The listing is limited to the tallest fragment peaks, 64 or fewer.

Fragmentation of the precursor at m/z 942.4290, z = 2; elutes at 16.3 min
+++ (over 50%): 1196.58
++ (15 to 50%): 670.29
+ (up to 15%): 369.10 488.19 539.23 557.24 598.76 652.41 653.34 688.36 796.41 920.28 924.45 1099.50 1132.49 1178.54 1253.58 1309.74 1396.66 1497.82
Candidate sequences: {"(cam)-ISETSLPPDM(ox)YEC(cam)LR": "30%", "another sequence or form": "70%"}
Peak assignments:
369.10 → b3-H2O
488.19 → b4
557.24 → b5-H2O
598.76 → y9++
670.29 → b6-H2O
688.36 → b6
1099.50 → y8
1178.54 → y9-H2O
1196.58 → y9
1309.74 → y10
1396.66 → y11

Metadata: The origin of the sample is Homo sapiens. Sample details: material: nucleus pulposus tissue; extract: total protein (RIPA and 2% SDS), SDS-PAGE pre-fractionated. Digested with trypsin. Instrument: LTQ Orbitrap Velos; fragmentation: CID. MS2 resolution: low (0.5 m/z tolerance).